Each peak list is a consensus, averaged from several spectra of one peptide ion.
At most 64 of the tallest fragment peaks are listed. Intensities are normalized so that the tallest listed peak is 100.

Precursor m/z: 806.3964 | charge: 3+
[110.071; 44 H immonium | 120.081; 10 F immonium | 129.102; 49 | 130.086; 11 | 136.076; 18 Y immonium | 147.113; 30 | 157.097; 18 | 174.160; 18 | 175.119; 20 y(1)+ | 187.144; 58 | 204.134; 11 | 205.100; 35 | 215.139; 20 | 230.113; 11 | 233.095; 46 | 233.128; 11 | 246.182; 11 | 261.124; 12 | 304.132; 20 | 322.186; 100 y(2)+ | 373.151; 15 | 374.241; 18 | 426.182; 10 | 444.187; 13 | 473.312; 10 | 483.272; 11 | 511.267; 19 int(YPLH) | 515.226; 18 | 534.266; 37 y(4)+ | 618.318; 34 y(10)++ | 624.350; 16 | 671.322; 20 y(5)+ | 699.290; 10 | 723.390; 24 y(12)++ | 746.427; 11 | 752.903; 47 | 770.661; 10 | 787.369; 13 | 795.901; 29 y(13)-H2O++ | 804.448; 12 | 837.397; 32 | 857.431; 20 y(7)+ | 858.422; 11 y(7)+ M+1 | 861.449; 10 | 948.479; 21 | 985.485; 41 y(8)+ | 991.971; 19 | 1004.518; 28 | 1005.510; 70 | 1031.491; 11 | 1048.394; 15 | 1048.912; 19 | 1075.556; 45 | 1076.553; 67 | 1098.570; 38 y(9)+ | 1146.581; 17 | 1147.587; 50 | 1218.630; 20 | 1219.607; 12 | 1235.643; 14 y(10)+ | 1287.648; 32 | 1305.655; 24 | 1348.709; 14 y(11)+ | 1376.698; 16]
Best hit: SHGGPGSQTYPLHLQSVHPDFR
How sure: 90%
Mods: none
Calculated monoisotopic mass: 2416.1672 Da
Share of listed intensity explained: 31%
Bond coverage: 10 of 21

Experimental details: Material from Escherichia coli was analysed. Fragmentation was done with HCD.